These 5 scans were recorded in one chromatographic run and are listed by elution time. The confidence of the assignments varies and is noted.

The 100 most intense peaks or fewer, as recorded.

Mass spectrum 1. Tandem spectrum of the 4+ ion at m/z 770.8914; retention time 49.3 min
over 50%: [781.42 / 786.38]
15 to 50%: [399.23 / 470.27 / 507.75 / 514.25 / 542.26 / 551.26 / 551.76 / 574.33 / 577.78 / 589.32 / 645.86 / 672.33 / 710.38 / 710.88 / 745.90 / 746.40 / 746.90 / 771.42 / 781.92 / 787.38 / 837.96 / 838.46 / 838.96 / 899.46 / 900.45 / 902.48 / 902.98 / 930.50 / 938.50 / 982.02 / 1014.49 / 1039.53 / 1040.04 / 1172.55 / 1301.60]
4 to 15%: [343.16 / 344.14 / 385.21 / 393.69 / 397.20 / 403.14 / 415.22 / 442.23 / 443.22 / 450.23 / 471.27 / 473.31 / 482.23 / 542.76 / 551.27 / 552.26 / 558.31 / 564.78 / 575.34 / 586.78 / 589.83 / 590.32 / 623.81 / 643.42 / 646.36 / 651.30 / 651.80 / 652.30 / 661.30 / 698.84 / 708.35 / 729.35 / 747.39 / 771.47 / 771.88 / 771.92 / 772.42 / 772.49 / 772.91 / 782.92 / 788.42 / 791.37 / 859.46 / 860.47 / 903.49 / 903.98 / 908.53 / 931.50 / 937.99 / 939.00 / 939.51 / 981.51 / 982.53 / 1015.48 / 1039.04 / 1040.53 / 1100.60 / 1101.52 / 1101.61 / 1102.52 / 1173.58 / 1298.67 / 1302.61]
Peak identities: none made
Call: unknown

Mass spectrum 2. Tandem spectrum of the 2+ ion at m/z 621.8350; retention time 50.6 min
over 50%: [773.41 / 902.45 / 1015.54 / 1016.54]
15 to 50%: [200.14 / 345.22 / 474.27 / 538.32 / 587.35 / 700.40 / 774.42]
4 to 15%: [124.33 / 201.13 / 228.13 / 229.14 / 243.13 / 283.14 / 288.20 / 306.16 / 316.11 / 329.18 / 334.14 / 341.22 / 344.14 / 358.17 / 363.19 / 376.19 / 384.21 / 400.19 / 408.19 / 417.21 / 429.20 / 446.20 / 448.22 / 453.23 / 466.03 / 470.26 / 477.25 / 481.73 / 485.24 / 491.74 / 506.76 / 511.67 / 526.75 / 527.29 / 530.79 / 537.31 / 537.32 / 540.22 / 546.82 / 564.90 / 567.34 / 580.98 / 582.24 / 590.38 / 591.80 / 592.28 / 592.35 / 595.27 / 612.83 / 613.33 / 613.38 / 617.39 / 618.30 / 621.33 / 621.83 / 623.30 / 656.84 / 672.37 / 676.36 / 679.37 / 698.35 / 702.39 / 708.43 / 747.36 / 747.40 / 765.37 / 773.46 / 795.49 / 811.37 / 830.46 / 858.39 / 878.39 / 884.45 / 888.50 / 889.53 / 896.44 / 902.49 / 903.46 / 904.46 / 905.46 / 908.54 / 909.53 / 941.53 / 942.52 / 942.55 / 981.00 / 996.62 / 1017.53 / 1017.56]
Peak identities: 288.20 = y2 | 345.22 = y3 | 474.27 = y4 | 587.35 = y5 | 773.41 = y7 | 902.45 = y8 | 1015.54 = y9 | 228.13 = b2 | 341.22 = b3 | 470.26 = b4 | 527.29 = b5 | 884.45 = y8-18 | 200.14 = a2 | 612.83 = p-18^2 | 621.83 = p^2 | 429.20 = LEGE internal | 229.14 = b2+i | 613.33 = p-18^2+i | 774.42 = y7+i | 903.46 = y8+i | 904.46 = y8+2i | 905.46 = y8+3i | 1016.54 = y9+i
Call: (+57.02)-GILEGELEGIR - 70%

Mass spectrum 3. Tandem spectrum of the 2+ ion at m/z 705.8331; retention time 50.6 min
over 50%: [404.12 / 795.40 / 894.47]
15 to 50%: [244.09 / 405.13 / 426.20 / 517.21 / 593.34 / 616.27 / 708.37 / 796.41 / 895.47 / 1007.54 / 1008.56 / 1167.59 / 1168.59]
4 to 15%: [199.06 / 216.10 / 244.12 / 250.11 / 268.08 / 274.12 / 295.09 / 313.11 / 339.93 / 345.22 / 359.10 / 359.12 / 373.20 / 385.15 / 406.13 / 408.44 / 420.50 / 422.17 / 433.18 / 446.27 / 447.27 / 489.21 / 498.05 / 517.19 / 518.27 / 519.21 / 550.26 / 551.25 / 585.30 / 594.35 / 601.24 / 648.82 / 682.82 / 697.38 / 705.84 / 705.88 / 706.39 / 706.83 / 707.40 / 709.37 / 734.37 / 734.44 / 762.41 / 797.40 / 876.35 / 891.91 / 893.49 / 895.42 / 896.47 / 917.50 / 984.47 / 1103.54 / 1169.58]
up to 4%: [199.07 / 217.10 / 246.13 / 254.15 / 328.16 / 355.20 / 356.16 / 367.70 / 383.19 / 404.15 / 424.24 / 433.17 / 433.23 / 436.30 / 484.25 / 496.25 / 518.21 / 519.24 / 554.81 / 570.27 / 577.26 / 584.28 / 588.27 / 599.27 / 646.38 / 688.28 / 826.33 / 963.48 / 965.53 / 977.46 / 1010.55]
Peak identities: 345.22 = y3 | 446.27 = y4 | 593.34 = y5 | 708.37 = y6 | 795.40 = y7 | 894.47 = y8 | 1007.54 = y9 | 1167.59 = y10 | 648.82 = y11^2 | 244.09 = b2 | 404.12 = b3 | 517.21 = b4 | 616.27 = b5 | 216.10 = a2 | 489.21 = a4 | 705.84 = p^2 | 217.10 = a2+i | 405.13 = b3+i | 406.13 = b3+2i | 518.21 = b4+i | 709.37 = y6+i | 796.41 = y7+i | 895.47 = y8+i | 896.47 = y8+2i | 1168.59 = y10+i | 1169.58 = y10+2i
Call: (+57.02)-GEC(+57.02)IVSDFTIGR - 85%
Molecular formula: C59H95N17O21S
Precursor error: -6.6 ppm
Share of listed intensity explained: 65%
Protein match: Nuclear pore complex protein Nup98-Nup96 (NUP98, P52948)
Stretches of unproven order: I10-R12

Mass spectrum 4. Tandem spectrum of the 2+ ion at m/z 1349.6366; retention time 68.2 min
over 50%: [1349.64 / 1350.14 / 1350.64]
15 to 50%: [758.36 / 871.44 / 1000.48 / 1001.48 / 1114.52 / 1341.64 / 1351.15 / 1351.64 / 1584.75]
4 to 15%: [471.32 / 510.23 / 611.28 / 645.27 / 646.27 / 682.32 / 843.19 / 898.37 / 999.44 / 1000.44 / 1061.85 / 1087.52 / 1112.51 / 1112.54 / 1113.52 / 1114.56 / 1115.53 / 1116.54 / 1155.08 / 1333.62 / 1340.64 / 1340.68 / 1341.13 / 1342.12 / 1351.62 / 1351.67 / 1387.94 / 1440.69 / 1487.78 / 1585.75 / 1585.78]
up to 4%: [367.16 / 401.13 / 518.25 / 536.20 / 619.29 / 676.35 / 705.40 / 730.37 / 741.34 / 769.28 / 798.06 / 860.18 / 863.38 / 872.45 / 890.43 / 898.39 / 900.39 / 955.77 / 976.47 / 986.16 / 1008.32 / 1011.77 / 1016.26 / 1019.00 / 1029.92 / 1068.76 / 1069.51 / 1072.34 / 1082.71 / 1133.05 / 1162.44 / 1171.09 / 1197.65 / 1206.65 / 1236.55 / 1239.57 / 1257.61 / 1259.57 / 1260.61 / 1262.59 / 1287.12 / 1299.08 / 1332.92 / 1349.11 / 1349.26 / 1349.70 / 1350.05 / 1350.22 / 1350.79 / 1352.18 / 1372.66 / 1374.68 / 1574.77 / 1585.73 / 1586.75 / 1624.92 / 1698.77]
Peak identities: 510.23 = y4 | 611.28 = y5 | 682.32 = y6 | 898.39 = y8 | 999.44 = y9 | 1112.51 = y10 | 1372.66 = y12 | 1584.75 = y14 | 1698.77 = y15 | 645.27 = b5 | 758.36 = b6 | 871.44 = b7 | 1000.48 = b8 | 1114.52 = b9 | 1019.00 = y18-17^2 | 730.37 = a6 | 1340.64 = p-18^2 | 1349.64 = p^2 | 1000.44 = y9+i | 1001.48 = b8+i | 1115.53 = b9+i | 1341.13 = p-18^2+i | 1341.64 = p-18^2+2i | 1350.14 = p^2+i | 1350.64 = p^2+2i | 1351.15 = p^2+3i | 1585.75 = y14+i | 1586.75 = y14+2i
Call: (+57.02)-LSEEEILENPDLFLTSEATDYGR - 75%

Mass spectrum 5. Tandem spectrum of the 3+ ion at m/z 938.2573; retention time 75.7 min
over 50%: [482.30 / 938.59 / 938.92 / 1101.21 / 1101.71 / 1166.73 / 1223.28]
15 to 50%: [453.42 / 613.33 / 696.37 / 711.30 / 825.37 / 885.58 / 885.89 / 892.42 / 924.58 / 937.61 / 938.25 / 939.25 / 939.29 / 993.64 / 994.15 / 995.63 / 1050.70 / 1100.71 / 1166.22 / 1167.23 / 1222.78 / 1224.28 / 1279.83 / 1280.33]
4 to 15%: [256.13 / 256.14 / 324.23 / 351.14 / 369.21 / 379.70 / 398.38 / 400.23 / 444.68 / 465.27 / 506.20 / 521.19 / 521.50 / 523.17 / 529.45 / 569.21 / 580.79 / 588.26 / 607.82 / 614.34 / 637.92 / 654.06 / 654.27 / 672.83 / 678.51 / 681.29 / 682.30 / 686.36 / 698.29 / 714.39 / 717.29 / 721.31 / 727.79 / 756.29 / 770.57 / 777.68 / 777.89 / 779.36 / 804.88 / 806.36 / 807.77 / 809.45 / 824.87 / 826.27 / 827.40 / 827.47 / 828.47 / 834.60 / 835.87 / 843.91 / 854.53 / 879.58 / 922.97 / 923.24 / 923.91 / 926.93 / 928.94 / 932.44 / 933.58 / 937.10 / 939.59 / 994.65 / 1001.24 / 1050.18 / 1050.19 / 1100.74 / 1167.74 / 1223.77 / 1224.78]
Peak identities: 993.64 = y17^2 | 1050.19 = y18^2 | 1100.71 = y19^2 | 1166.22 = y20^2 | 1222.78 = y21^2 | 256.13 = b2 | 369.21 = b3 | 482.30 = b4 | 613.33 = b5 | 714.39 = b6 | 827.47 = b7 | 696.37 = b6-18 | 809.45 = b7-18 | 938.25 = p^3 | 324.23 = PIL internal | 938.59 = p^3+i | 938.92 = p^3+2i | 939.25 = p^3+3i | 994.15 = y17^2+i | 994.65 = y17^2+2i | 1223.28 = y21^2+i
Call: (+57.02)-TPILMTILINFLIFIRILGILLSK - 40%

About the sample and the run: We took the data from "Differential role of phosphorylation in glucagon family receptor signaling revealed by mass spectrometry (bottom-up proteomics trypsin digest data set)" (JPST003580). Organism of origin: Homo sapiens. Conditions of this sample: strain: FreeStyle 293-F; material: cells; treatment: vehicle (DMSO); time: 10 min. Proteins were digested with trypsin.